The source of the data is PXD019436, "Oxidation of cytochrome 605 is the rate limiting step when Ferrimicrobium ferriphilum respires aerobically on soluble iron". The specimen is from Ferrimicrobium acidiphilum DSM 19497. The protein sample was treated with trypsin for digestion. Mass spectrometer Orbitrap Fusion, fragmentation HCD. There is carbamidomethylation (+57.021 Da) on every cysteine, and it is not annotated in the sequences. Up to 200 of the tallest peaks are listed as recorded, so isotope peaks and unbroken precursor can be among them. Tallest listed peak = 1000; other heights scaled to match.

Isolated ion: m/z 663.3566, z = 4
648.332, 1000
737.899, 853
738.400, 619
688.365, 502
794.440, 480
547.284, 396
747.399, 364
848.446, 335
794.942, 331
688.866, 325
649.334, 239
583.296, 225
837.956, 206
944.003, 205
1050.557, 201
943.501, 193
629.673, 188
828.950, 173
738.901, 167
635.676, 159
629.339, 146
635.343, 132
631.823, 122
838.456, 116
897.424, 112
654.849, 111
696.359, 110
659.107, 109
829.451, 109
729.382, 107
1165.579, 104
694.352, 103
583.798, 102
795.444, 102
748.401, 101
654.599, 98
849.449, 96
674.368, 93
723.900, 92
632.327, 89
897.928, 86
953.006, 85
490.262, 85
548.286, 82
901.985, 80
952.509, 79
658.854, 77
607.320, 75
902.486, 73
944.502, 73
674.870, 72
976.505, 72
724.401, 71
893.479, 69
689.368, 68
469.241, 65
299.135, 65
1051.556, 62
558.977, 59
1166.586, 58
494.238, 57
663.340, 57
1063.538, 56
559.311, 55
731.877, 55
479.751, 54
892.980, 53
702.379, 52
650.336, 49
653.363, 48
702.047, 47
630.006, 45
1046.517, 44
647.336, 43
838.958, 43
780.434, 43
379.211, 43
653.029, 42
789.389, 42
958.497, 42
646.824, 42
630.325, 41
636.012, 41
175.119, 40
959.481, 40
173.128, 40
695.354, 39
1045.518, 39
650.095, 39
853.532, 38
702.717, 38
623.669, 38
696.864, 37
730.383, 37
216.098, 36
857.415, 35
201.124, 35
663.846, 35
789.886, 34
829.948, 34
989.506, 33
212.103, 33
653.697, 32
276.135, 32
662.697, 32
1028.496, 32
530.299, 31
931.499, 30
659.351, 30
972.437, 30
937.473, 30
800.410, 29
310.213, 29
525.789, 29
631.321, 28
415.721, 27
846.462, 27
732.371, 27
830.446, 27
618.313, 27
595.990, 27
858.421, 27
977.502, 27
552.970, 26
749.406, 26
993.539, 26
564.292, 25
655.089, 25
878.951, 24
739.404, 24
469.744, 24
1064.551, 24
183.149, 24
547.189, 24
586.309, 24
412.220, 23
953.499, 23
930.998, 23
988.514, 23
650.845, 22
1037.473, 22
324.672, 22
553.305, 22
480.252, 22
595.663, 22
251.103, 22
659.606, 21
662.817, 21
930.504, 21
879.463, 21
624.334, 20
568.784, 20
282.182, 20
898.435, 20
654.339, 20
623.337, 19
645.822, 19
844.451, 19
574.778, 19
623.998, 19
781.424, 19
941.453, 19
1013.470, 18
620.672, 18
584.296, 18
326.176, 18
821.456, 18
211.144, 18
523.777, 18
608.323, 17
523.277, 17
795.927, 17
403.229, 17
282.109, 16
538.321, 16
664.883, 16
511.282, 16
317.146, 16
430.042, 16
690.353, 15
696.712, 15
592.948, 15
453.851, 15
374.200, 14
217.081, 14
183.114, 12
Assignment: KGVVTEDAHIDPIVLSQTVTGSVER 0.99
Modifications: none
Formula: C114H192N32O40
Monoisotopic mass: 2649.3974 Da
Precursor mass error: -0.0 ppm
Intensity explained: 76%
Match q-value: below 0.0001
From protein: Dihydrolipoyl dehydrogenase (pdhD1, A0A0D8FUU0)
Location: 74-98
Fragment matches: 648.332 (y6), 737.899 (b14^2+), 738.400 (b14^2+ iso1), 688.365 (b13^2+), 794.440 (b15^2+), 547.284 (y5), 747.399 (y7), 848.446 (y8), 794.942 (b15^2+ iso1), 688.866 (b13^2+ iso1), 649.334 (y6 iso1), 583.296 (b11^2+), 837.956 (b16^2+), 944.003 (b18-H2O^2+ iso1), 1050.557 (b10), 943.501 (b18-H2O^2+), 828.950 (b16-H2O^2+), 738.901 (b14^2+ iso2), 635.676 (b18^3+ iso1), 629.339 (y12-H2O^2+), 635.343 (b18^3+), 631.823 (b12^2+), 838.456 (b16^2+ iso1), 659.107 (parent-NH3^4+), 829.451 (b16-H2O^2+ iso1), 729.382 (b7), 1165.579 (b11), 583.798 (b11^2+ iso1), 795.444 (b15^2+ iso2), 748.401 (y7 iso1), 849.449 (y8 iso1), 632.327 (b12^2+ iso1), 953.006 (b18^2+ iso1), 490.262 (y4), 548.286 (y5 iso1), 901.985 (b17^2+), 952.509 (b18^2+), 658.854 (parent-H2O^4+), 902.486 (b17^2+ iso1), 944.502 (b18-H2O^2+ iso2), 976.505 (y9), 893.479 (b17-NH3^2+), 689.368 (b13^2+ iso2), 469.241 (b9^2+), 299.135 (internal SQT-H2O), 1051.556 (b10 iso1), 558.977 (b16^3+), 1166.586 (b11 iso1), 1063.538 (y10), 559.311 (b16^3+ iso1), 479.751 (y9-H2O^2+), 892.980 (b17-H2O^2+), 702.379 (b20^3+ iso1), 650.336 (y6 iso2), 702.047 (b20^3+), 1046.517 (y10-NH3), 838.958 (b16^2+ iso2), 958.497 (y9-H2O), 630.325 (y6-H2O), 636.012 (b18^3+ iso2), 175.119 (y1), 959.481 (y9-NH3), 173.128 (internal VT-CO), 1045.518 (y10-H2O), 702.717 (b20^3+ iso2), 730.383 (b7 iso1), 216.098 (internal SQ), 201.124 (internal VT), 829.948 (b16-H2O^2+ iso2), 659.351 (parent-NH3^4+ iso1), 937.473 (b9), 800.410 (b8), 310.213 (internal PIV), 415.721 (y8-H2O^2+), 830.446 (b16-H2O^2+ iso3), 977.502 (y9 iso1), 749.406 (y7 iso2), 993.539 (b19-NH3^2+), 739.404 (b14^2+ iso3), 469.744 (b9^2+ iso1), 183.149 (internal PI-CO), 953.499 (b18^2+ iso2), 324.672 (y6^2+), 480.252 (y9-H2O^2+ iso1), 659.606 (parent-NH3^4+ iso2), 574.778 (b11-NH3^2+), 584.296 (b11^2+ iso2), 211.144 (internal PI), 403.229 (y3), 317.146 (internal SQT), 374.200 (y7^2+), 183.114 (internal VT-H2O)